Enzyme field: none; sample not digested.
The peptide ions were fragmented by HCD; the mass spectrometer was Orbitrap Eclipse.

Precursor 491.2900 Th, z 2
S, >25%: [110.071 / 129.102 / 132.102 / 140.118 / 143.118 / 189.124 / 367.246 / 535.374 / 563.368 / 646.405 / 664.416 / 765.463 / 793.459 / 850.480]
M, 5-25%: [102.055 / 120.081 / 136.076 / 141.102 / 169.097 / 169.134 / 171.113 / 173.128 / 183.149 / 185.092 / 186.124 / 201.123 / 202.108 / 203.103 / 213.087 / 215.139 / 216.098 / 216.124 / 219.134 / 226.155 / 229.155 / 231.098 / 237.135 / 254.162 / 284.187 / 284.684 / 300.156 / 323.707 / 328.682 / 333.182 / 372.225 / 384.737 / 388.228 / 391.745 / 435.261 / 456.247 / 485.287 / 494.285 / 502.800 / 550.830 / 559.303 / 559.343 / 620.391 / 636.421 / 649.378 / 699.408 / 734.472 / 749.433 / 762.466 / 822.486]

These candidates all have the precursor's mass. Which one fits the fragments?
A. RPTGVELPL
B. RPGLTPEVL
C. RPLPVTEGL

C
Count of matched b and y ions: 4 for A, 3 for B and 8 for C.

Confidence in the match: almost certain, 99%
Peak labels: 102.055 imm E, 132.102 y1, 171.113 y2-H2O, 189.124 y2, 237.135 b2-NH3, 254.162 b2, 300.156 y3-H2O, 323.707 b6-H2O^2, 367.246 b3, 388.228 b7-H2O^2, 535.374 a5, 563.368 b5, 636.421 a6, 646.405 b6-H2O, 664.416 b6, 765.463 a7, 793.459 b7, 822.486 a8, 850.480 b8